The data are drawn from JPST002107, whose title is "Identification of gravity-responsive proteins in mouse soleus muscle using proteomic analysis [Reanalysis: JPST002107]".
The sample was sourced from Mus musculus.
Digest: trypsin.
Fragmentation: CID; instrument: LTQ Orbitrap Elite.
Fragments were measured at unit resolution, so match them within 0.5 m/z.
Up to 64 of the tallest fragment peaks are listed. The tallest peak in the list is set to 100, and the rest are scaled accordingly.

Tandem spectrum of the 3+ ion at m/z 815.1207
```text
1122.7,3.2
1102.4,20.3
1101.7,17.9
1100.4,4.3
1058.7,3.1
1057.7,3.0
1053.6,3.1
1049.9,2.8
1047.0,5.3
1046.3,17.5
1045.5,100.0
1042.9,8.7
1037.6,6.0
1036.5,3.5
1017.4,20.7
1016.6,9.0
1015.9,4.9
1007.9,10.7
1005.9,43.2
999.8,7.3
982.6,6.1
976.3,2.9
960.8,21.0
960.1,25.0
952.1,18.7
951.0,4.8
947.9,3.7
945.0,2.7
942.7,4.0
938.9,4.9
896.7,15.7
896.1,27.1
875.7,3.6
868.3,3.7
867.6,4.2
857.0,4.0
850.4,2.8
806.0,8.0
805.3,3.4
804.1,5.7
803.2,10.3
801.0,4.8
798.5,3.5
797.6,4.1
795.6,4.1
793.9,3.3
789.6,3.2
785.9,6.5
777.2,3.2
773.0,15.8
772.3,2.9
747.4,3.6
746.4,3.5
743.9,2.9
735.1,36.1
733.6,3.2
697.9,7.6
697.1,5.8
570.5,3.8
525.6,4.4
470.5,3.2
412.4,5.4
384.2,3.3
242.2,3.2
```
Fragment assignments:
1122.7  y9
746.4  y12++ +QKI
803.2  y13++ +I
867.6  y14++ +E
896.1  y15++ +G
960.1  y16++ +Q
1016.6  y17++ +I
1045.5  y18++ +G
1101.7  y19++ +L
735.1  y19+++
242.2  b3 +GAI
412.4  b5 +LG
1007.9  y17-H2O++ or y17-NH3++
Assignment: GAILGIQGEIQKIC[+57.0215]QTYGLRPK
How sure: almost certain, 99%
Precursor mass error: -0.6 ppm; Intensity explained: 42%; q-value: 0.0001; Source protein: Alpha-actinin-3 (Actn3, O88990); Residues: 579-600; Taxon: Mus musculus; Observed mass: 2442.340 Da